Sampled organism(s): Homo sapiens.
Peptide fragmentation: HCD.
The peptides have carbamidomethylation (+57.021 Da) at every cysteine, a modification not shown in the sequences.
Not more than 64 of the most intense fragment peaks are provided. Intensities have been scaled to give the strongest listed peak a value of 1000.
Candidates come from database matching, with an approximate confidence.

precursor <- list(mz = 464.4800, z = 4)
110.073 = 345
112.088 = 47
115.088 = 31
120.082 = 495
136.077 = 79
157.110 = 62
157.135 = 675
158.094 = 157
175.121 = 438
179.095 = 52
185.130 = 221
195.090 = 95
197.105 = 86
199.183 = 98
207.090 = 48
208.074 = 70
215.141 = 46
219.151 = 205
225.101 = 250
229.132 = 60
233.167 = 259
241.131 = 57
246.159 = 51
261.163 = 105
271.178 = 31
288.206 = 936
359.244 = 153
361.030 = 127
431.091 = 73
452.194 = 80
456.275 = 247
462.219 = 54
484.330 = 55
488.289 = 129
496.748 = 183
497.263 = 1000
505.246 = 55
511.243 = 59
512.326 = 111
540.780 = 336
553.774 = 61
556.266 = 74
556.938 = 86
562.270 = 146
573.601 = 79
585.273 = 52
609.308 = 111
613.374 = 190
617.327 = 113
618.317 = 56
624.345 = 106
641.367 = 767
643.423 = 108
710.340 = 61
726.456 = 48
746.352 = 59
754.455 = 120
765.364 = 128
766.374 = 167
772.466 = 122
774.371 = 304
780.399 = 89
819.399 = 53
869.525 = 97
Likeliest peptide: VSHGAGEHSGRYEELAR, probability 99%
Modifications: none; Elemental formula: C77H119N27O27; Bonds covered: 11 of 16; Source protein: Monoglyceride lipase (MGLL, Q99685); Position in protein: 47-63; Measured neutral mass: 1853.891 Da
Explained peaks:
* 110.073 = Imm-H
* 112.088 = Imm-R-NH3
* 136.077 = Imm-Y
* 157.110 = y1-H2O
* 158.094 = y1-NH3
* 175.121 = y1
* 229.132 = y2-NH3
* 246.159 = y2
* 359.244 = y3
* 488.289 = y4
* 497.263 = y8++
* 511.243 = y14+++
* 540.780 = y9++
* 556.938 = y15+++
* 609.308 = y10++
* 617.327 = y5
* 766.374 = y14++
* 780.399 = y6